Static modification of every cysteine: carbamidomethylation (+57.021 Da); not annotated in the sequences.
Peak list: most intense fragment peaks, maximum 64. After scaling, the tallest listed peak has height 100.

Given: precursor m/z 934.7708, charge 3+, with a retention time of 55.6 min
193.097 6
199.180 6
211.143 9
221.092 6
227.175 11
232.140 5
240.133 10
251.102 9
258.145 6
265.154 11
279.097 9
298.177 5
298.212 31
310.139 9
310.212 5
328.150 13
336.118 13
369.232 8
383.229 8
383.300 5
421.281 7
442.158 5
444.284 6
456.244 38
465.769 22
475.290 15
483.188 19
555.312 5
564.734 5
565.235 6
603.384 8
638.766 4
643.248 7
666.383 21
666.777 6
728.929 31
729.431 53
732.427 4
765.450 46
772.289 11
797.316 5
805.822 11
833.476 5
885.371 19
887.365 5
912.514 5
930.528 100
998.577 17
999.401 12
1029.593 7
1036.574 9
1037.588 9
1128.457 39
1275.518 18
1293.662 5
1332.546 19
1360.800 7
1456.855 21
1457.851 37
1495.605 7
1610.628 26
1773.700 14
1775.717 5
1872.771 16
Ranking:
* DDFQHELNEFGYDYVPTEKPIVF, probability 99%
Elemental formula: C131H180N28O41
Calculated mass: 2801.2861 Da
Precursor error: +1.6 ppm
Bonds covered: 15 of 22
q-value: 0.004
Specificity: one end was not made by the enzyme
Stretches of unproven order: D1-H5, N8-E9, P20-I21, V22-F23
Ion assignments:
193.097 6 int(GY-28)
199.180 6 ?
211.143 9 int(PI)
221.092 6 int(GY)
227.175 11 ?
232.140 5 ?
240.133 10 int(EK-18)
251.102 9 int(YD-28)
258.145 6 int(EK)
265.154 11 y2
279.097 9 int(YD)
298.177 5 int(VPT)
298.212 31 ?
310.139 9 int(PTE-18)
310.212 5 int(PIV)
328.150 13 int(PTE)
336.118 13 int(GYD)
369.232 8 ?
383.229 8 ?
383.300 5 ?
421.281 7 ?
442.158 5 int(YDY)
444.284 6 ?
456.244 38 int(PTEK)
465.769 22 y8^2
475.290 15 y4
483.188 19 int(FGYD)
555.312 5 ?
564.734 5 b9^2
565.235 6 b9^2 iso1
603.384 8 y5
638.766 4 ?
643.248 7 b5
666.383 21 int(PTEKPI)
666.777 6 b11^2
728.929 31 ?
729.431 53 ?
732.427 4 y6
765.450 46 ?
772.289 11 b6
797.316 5 b13-17^2
805.822 11 b13^2
833.476 5 y7
885.371 19 b7
887.365 5 ?
912.514 5 y8-18
930.528 100 y8
998.577 17 ?
999.401 12 ?
1029.593 7 y9
1036.574 9 ?
1037.588 9 ?
1128.457 39 b9
1275.518 18 b10
1293.662 5 ?
1332.546 19 b11
1360.800 7 ?
1456.855 21 ?
1457.851 37 ?
1495.605 7 b12
1610.628 26 b13
1773.700 14 b14
1775.717 5 ?
1872.771 16 b15

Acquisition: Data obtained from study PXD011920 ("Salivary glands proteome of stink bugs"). Sample conditions: material: salivary glands (mature females); extract: soluble protein, trypsin digest. Protease used: trypsin. These spectra were measured on Q Exactive Plus.